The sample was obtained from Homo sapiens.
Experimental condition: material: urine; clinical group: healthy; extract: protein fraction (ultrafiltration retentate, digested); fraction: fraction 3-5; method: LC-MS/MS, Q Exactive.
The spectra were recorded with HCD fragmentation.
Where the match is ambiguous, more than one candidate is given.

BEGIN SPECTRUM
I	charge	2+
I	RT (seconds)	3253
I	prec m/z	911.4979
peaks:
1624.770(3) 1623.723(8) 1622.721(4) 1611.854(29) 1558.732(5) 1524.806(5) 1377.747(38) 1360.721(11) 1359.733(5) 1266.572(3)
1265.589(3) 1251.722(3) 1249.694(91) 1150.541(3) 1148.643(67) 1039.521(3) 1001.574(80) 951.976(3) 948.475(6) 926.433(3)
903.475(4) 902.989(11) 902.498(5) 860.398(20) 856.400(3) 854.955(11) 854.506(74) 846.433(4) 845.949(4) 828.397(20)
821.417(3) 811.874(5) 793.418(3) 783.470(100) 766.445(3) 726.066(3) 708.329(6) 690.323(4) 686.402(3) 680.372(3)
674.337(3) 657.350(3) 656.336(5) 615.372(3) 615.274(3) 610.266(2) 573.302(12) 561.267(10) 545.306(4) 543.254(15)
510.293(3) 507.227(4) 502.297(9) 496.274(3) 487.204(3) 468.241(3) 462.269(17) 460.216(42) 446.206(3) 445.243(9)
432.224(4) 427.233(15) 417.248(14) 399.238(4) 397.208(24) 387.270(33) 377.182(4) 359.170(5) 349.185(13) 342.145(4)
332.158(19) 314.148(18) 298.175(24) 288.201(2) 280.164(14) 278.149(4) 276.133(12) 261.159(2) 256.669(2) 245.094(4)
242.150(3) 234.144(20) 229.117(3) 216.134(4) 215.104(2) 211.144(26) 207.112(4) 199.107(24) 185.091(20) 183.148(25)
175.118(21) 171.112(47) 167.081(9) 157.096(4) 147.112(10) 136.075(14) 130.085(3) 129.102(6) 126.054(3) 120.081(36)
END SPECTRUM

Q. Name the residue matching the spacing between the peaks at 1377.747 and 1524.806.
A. For a gap of 147.059, the match is phenylalanine (F), with residue mass 147.068.

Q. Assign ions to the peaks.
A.
| m/z | ion |
|---|---|
| 175.12 | y1 |
| 288.20 | y2 |
| 387.27 | y3 |
| 502.30 | y4 |
| 783.47 | y7 |
| 854.51 | y8 |
| 1001.57 | y9 |
| 1148.64 | y10 |
| 1249.69 | y11 |
| 1377.75 | y12 |
| 1524.81 | y13 |
| 1611.85 | y14 |
| 854.96 | y15^2 |
| 211.14 | b2 |
| 298.18 | b3 |
| 445.24 | b4 |
| 573.30 | b5 |
| 821.42 | b7 |
| 1039.52 | b9 |
| 766.45 | y7-17 |
| 1359.73 | y12-18 |
| 1360.72 | y12-17 |
| 680.37 | y12-18^2 |
| 845.95 | y15-18^2 |
| 846.43 | y15-17^2 |
| 280.16 | b3-18 |
| 427.23 | b4-18 |
| 656.34 | b6-18 |
| 183.15 | a2 |
| 417.25 | a4 |
| 545.31 | a5 |
| 793.42 | a7 |
| 902.50 | prec-18^2 |
| 902.99 | prec-17^2 |
| 157.10 | int(PS-28) |
| 167.08 | int(PS-18) |
| 185.09 | int(PS) |
| 215.10 | int(DV) |
| 229.12 | int(LD) |
| 276.13 | int(FQ) |
| 314.15 | int(PSF-18) |
| 332.16 | int(PSF) |
| 359.17 | int(FQT-18) |
| 377.18 | int(FQT) |
| 397.21 | int(PALD) |
| 460.22 | int(PSFQ) |
| 496.27 | int(PALDV) |
| 561.27 | int(PSFQT) |
| 708.33 | int(PSFQTF) |
| 120.08 | immonium F |

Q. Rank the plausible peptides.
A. LPSFQTFFAPALDVIR (99%)

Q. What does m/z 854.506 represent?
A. What appears at m/z 854.506 is y8, namely the last 8 residues (APALDVIR), charge 1+.

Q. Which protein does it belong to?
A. Endothelial cell-selective adhesion molecule (ESAM, Q96AP7), residues 191 to 206.

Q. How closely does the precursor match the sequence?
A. Computed m/z 911.4985, giving -0.7 ppm error.